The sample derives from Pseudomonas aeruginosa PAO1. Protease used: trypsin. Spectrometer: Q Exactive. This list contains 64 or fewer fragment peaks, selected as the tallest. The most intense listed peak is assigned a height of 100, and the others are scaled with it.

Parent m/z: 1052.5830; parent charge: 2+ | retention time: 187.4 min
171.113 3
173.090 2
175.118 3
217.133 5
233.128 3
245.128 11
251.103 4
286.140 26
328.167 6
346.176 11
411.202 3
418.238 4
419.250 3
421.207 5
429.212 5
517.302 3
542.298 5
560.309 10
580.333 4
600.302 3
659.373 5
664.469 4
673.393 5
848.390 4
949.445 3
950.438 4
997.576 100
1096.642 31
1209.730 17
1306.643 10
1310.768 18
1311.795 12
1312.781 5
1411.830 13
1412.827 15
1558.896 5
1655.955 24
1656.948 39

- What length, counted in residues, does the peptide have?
  Peptide length = 20 residues.

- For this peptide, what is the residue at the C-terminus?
  Arginine, R.

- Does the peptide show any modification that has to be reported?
  The answer is no.

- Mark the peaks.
  175.118 y(1) +R, 418.238 y(4) +SVG, 517.302 y(5) +V, 673.393 y(7) +GV, 997.576 y(10) +PNL, 1096.642 y(11) +V, 1209.730 y(12) +L, 1310.768 y(13) +T, 1411.830 y(14) +T, 1558.896 y(15) +F, 1655.955 y(16) +P, 171.113 b(2) +VA, 286.140 b(3) +D, 217.133 internal PF-CO, 245.128 internal PF, 328.167 internal PFT-H2O, 346.176 internal PFT, 560.309 internal PFTTL, 659.373 internal PFTTLV, 1412.827 y(14) iso1, 1656.948 y(16) iso1

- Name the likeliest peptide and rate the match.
  VADYPFTTLVPNLGVVSVGR
How sure: 0.90
Not ruled out: none in contention

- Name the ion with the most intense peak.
  The peak at m/z 997.576 is y(10): the last 10 residues (PNLGVVSVGR), charge 1+.

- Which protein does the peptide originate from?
  GTPase Obg (obg, Q9HVL8), residues 186 to 205.

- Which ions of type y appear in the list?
  y1, y4, y5, y7, y10, y11, y12, y13, y14, y15 and y16.